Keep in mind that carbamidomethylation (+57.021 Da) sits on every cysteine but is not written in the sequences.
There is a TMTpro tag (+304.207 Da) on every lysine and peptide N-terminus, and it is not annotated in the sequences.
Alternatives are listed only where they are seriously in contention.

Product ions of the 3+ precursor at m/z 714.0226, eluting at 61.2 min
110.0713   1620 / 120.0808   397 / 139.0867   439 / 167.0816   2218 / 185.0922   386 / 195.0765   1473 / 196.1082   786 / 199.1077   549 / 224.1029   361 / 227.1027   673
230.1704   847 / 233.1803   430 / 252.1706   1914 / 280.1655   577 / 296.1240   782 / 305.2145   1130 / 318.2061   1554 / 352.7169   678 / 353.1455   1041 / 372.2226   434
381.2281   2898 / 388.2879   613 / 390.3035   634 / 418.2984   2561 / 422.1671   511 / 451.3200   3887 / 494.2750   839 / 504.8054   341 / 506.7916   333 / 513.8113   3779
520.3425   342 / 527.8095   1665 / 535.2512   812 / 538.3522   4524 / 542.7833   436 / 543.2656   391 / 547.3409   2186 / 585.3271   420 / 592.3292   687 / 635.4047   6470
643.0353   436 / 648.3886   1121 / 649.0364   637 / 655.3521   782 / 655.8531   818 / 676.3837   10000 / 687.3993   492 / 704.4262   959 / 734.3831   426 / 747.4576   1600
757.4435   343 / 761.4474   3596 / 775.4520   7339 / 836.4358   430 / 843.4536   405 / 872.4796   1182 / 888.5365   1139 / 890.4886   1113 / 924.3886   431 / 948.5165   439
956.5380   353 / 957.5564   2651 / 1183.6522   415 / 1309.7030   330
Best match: IEEVLS[+79.9663]PEGS[+79.9663]PSK [very strong]
Calculated mass: 2139.0399 Da | Mass error: +2.8 ppm | Matched intensity: 69% | Backbone bonds with an ion: 9 of 12 | Protein's organism: Homo sapiens | Residues the ladder does not order: P7-S10
Assigned peaks: 451.3200 = y1, 538.3522 = y2, 635.4047 = y3, 318.2061 = y3++, 543.2656 = y7++, 418.2984 = b1, 547.3409 = b2, 676.3837 = b3, 775.4520 = b4, 888.5365 = b5, 520.3425 = y2-H2O, 704.4262 = y4-H3PO4, 352.7169 = y4-H3PO4++, 761.4474 = y5-H3PO4, 381.2281 = y5-H3PO4++, 890.4886 = y6-H3PO4, 494.2750 = y7-H3PO4++, 757.4435 = b4-H2O, 957.5564 = b6-H3PO4, 1183.6522 = b8-H3PO4, 390.3035 = a1, 648.3886 = a3, 747.4576 = a4, 167.0816 = internal PS-H2O, 185.0922 = internal PS, 199.1077 = internal PE-CO, 227.1027 = internal PE, 305.2145 = whole tag

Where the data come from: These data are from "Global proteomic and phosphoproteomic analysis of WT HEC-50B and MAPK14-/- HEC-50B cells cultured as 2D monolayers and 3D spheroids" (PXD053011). The sample analysed here came from Homo sapiens. Conditions of this sample: strain: HEC-50B; material: cells; time: 12 days culture; extract: phosphopeptides (Fe-NTA enrichment); mixed conditions: wild type and MAPK14 knockout, 2D monolayer and 3D spheroid; fraction: 1. The protease here was trypsin. Setup: Orbitrap Exploris 480, HCD.